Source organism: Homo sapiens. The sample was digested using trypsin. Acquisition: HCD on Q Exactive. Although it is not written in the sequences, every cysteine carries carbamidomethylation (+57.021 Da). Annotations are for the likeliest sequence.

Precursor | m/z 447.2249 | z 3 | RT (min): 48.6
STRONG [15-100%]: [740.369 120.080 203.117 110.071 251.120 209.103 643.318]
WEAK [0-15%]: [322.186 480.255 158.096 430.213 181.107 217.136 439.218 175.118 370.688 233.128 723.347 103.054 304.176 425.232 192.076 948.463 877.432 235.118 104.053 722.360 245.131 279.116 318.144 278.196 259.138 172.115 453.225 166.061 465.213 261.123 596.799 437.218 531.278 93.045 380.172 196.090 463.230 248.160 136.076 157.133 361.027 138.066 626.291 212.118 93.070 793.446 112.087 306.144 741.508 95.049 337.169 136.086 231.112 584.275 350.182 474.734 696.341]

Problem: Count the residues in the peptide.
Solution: It has 11 residues.

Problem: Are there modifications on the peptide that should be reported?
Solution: None.

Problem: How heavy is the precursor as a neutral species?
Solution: Evaluating 3 × (m/z − 1.00728) gives 1338.653 Da.

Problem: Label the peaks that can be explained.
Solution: 175.118: y1 +R, 212.118: y3^2+ +FT, 480.255: y4 +G, 643.318: y5 +Y, 740.369: y6 +P, 370.688: y6^2+, 877.432: y7 +H, 439.218: y7^2+, 948.463: y8 +A, 474.734: y8^2+, 531.278: y9^2+ +L, 596.799: y10^2+ +M, 279.116: b2 +FM, 463.230: b4 +LA, 259.138: y2-NH3, 203.117: y3-H2O^2+, 626.291: y5-NH3, 722.360: y6-H2O, 723.347: y6-NH3, 430.213: y7-H2O^2+, 251.120: a2, 181.107: int. AH-CO, 209.103: int. AH, 217.136: int. ML-CO, 233.128: int. PY-CO, 235.118: int. HP, 245.131: int. ML, 261.123: int. PY, 306.144: int. GFT, 318.144: int. PYG, 322.186: int. LAH, 453.225: int. MLAH, 465.213: int. PYGF, 104.053: imm(M), 110.071: imm(H), 112.087: imm(R-NH3), 120.080: imm(F), 136.076: imm(Y)

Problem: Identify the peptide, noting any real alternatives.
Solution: FMLAHPYGFTR, 0.99

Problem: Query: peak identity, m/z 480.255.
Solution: The annotation at m/z 480.255 is y4, which stands for the last 4 residues (GFTR), charge 1+.